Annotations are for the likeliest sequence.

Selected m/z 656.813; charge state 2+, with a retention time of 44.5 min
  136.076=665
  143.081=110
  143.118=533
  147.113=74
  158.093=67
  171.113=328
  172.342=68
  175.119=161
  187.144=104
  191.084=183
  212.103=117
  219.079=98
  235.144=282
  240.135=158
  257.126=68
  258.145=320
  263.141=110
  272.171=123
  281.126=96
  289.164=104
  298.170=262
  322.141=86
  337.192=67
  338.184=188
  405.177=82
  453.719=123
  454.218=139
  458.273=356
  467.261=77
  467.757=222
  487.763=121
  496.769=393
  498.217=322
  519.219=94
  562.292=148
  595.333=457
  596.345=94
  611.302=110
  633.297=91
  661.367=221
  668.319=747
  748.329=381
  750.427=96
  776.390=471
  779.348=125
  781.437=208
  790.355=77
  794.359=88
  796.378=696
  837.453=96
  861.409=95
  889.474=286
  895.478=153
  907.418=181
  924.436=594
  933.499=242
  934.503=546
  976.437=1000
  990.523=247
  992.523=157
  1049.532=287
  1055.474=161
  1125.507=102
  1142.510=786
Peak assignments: 136.076 [Imm-Y] | 143.118 [a2] | 158.093 [y1-NH3] | 171.113 [b2] | 175.119 [y1] | 191.084 [int(SM-CO)] | 219.079 [int(SM)] | 240.135 [b3-H2O] | 257.126 [int(QQ)] | 258.145 [b3] | 338.184 [y2] | 498.217 [y3] | 611.302 [y4] | 668.319 [y5] | 779.348 [y6-NH3] | 796.378 [y6] | 907.418 [y7-NH3] | 924.436 [y7] | 1055.474 [y8] | 1142.510 [y9]
Candidates, best first: {"AVSMQQGLC(+57.02)YR": 0.99}
Formula: C54H89N17O17S2
Theoretical neutral mass: 1311.6064 Da
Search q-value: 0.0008
Measured neutral mass: 1311.611 Da
Order taken from the database: A1-V2
Apparently also in the isolation window: FRAEEDIDPNSVHSVPR, 3+, precursor 656.66. Ions: 272.171 [y2] | 458.273 [y4] | 595.333 [y5] | 633.297 [b5] | 748.329 [b6] | 781.437 [y7] | 861.409 [b7] | 895.478 [y8] | 976.437 [b8] | 992.523 [y9]

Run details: Sample organism: Mus musculus. Proteolytic enzyme: trypsin. These are HCD spectra acquired on Q Exactive.